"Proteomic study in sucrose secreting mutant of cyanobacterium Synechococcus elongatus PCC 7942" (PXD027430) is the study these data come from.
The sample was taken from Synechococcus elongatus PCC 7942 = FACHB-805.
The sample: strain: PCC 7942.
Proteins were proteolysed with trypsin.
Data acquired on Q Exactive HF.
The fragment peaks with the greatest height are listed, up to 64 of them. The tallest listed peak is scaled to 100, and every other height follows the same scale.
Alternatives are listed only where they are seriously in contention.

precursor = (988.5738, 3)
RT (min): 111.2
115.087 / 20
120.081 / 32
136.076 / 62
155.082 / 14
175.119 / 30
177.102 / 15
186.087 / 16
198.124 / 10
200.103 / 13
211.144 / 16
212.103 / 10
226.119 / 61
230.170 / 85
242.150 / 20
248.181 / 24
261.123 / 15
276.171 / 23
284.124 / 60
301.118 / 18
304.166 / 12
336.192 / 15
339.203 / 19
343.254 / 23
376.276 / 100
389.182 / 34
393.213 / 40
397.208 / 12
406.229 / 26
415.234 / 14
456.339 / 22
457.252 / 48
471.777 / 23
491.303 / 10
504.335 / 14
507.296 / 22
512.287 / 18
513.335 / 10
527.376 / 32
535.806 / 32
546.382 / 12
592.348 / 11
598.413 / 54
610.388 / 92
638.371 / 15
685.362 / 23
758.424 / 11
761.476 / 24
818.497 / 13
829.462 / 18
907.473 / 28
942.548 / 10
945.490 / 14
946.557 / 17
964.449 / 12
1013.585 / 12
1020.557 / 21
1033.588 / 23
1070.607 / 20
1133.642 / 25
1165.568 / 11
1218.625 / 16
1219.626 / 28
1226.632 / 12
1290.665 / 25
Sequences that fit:
  [+229.1629]-GADLATALAGLAAIGVQGFNVTIPHK[+229.1629] (prob. 90%)
Modified residues: a TMT 6/10/11-plex tag on the N-terminus and a TMT 6/10/11-plex tag on K26 | Chemical formula: C129[13C]8H225N33[15N]2O37 | Theoretical neutral mass: 2962.7010 Da | Intensity explained: 24% | Backbone bonds with an ion: 8 of 25 | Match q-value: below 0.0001 | Protein: Shikimate dehydrogenase (NADP(+)) (aroE, Q31KC2) | Organism: Synechococcus elongatus | Neutral mass: 2962.700 Da | Residues the ladder does not order: G1-T6, L11-I23
Peak labels:
imm. F	120.081
whole tag	230.170
y1	376.276
y2	513.335
y3	610.388
b6	758.424
b7	829.462
b8	942.548
b9	1013.585
b10	1070.607